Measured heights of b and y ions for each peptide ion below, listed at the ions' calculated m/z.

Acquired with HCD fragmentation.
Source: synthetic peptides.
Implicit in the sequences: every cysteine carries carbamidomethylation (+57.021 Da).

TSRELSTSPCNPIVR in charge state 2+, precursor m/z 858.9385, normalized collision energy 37
175.119 (100) (y1) / 274.187 (12) (y2) / 345.188 (25) (b3) / 474.231 (13) (b4) / 484.324 (14) (y4)
855.451 (54) (y7) / 862.427 (34) (b8) / 942.483 (49) (y8) / 1043.530 (27) (y9) / 1130.562 (45) (y10)
1233.553 (31) (b11) / 1243.646 (42) (y11) / 1372.689 (15) (y12) / 1542.758 (10) (b14)

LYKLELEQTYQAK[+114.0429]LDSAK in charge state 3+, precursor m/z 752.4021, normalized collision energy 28
147.113 (18) (y1) / 218.150 (6) (y2) / 277.155 (16) (b2) / 305.182 (25) (y3) / 405.250 (10) (b3)
420.209 (26) (y4) / 423.738 (11) (y7(2+)) / 487.767 (10) (y8(2+)) / 509.284 (6) (b8(2+)) / 518.334 (17) (b4)
533.293 (36) (y5) / 559.808 (10) (b9(2+)) / 569.299 (16) (y9(2+)) / 619.822 (10) (y10(2+)) / 641.340 (5) (b10(2+))
647.376 (20) (b5) / 683.852 (4) (y11(2+)) / 705.369 (3) (b11(2+)) / 748.373 (10) (y12(2+)) / 760.460 (16) (b6)
775.431 (44) (y6) / 804.915 (11) (y13(2+)) / 846.468 (100) (y7) / 869.436 (19) (y14(2+)) / 889.503 (25) (b7)
925.978 (27) (y15(2+)) / 974.527 (67) (y8) / 976.012 (6) (b15(2+)) / 990.026 (50) (y16(2+)) / 1017.562 (19) (b8)
1071.557 (12) (y17(2+)) / 1118.609 (33) (b9) / 1137.590 (40) (y9) / 1238.638 (30) (y10) / 1281.672 (9) (b10)
1366.696 (7) (y11)

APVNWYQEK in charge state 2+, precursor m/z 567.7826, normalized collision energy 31
147.113 (10) (y1) / 169.097 (43) (b2) / 268.166 (10) (b3) / 276.155 (10) (y2) / 382.208 (8) (b4)
404.214 (13) (y3) / 532.264 (89) (y8(2+)) / 567.277 (35) (y4) / 568.288 (29) (b5) / 731.351 (3) (b6)
753.357 (32) (y5) / 859.410 (2) (b7) / 867.400 (100) (y6) / 966.468 (61) (y7) / 988.452 (1) (b8)
1063.521 (9) (y8)

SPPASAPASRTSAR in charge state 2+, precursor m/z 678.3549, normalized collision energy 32
175.119 (58) (y1) / 185.092 (57) (b2) / 282.145 (13) (b3) / 353.182 (19) (b4) / 423.233 (13) (y8(2+))
434.236 (11) (y4) / 440.214 (5) (b5) / 458.752 (5) (y9(2+)) / 502.268 (5) (y10(2+)) / 511.251 (27) (b6)
586.313 (82) (y12(2+)) / 634.839 (100) (y13(2+)) / 679.341 (57) (b8) / 845.459 (46) (y8) / 916.496 (15) (y9)
922.474 (4) (b10) / 1003.528 (21) (y10) / 1074.565 (17) (y11) / 1171.618 (72) (y12) / 1181.591 (38) (b13)

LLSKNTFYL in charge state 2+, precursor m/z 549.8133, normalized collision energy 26
132.102 (30) (y1) / 227.175 (34) (b2) / 295.165 (57) (y2) / 314.207 (1) (b3) / 329.200 (1) (b6(2+))
402.734 (10) (b7(2+)) / 442.234 (2) (y3) / 442.302 (1) (b4) / 484.266 (11) (b8(2+)) / 493.271 (2) (y8(2+))
556.345 (2) (b5) / 657.393 (12) (b6) / 785.419 (4) (y6) / 804.461 (95) (b7) / 872.451 (100) (y7)
967.525 (40) (b8) / 985.535 (17) (y8)

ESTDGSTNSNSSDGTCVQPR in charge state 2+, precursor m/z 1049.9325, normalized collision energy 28
175.119 (4) (y1) / 272.172 (100) (y2) / 400.230 (60) (y3) / 490.178 (3) (b5) / 499.299 (5) (y4)
659.329 (18) (y5) / 760.377 (14) (y6) / 817.398 (30) (y7) / 833.858 (10) (y16(2+)) / 879.333 (4) (b9)
932.425 (49) (y8) / 941.895 (17) (y18(2+)) / 985.411 (5) (y19(2+)) / 993.376 (4) (b10) / 1019.457 (35) (y9)
1106.490 (30) (y10) / 1220.532 (23) (y11) / 1307.564 (30) (y12) / 1421.607 (12) (y13) / 1522.655 (9) (y14)

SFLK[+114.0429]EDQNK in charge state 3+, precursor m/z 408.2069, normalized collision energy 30
147.113 (24) (y1) / 235.108 (70) (b2) / 261.156 (40) (y2) / 348.192 (4) (b3) / 360.190 (5) (b5(2+))
389.214 (17) (y3) / 438.215 (28) (y6(2+)) / 494.757 (51) (y7(2+)) / 504.241 (43) (y4) / 568.291 (2) (y8(2+))
633.284 (100) (y5) / 875.422 (29) (y6)